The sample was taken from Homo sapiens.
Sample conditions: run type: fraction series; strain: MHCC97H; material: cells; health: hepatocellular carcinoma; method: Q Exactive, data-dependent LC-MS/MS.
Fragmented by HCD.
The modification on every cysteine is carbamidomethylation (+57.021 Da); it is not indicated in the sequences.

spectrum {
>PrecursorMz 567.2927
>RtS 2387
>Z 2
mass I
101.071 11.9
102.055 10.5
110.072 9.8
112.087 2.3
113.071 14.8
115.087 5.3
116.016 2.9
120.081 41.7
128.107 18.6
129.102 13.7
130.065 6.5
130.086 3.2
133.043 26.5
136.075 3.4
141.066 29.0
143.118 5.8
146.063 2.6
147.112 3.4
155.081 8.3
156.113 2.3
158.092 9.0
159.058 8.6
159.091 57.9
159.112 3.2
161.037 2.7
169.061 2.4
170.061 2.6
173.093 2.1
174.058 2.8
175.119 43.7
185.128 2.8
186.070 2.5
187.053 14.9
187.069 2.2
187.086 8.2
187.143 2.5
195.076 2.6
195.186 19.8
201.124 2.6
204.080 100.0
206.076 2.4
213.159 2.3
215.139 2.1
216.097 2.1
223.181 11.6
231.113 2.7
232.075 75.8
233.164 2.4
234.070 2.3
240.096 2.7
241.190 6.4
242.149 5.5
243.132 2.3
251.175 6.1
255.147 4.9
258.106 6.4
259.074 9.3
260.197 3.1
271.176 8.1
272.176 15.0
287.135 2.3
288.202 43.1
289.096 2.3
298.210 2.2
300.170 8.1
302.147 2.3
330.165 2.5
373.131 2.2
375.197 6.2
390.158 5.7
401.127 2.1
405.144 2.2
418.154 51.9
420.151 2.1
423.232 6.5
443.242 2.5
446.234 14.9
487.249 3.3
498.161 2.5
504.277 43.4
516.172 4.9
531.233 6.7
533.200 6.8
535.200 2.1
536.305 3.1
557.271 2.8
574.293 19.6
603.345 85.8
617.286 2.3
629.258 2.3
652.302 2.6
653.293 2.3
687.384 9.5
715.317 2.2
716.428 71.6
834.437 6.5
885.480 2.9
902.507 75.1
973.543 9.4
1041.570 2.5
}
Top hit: CAWLVSELR
Estimated probability: 99%
Calculated mass: 1132.5699 Da
Mass error: +0.8 ppm
Cleavages seen: 7 of 8
Taxon: Homo sapiens
Measured neutral mass: 1132.571 Da
Fragment ions:
imm(E): 102.06
imm(R-NH3): 112.09
a1: 133.04
y1-NH3: 158.09
imm(W): 159.09
y1: 175.12
a2: 204.08
int(LV): 213.16
int(EL-CO): 215.14
b2: 232.08
int(EL): 243.13
y2-NH3: 271.18
int(WL-CO): 272.18
y2: 288.20
int(WL): 300.17
int(SEL): 330.17
a3: 390.16
b3: 418.15
y7-NH3++: 443.24
y4-NH3: 487.25
y4: 504.28
b4: 531.23
y5: 603.35
y6: 716.43
y7-NH3: 885.48
y7: 902.51
y8: 973.54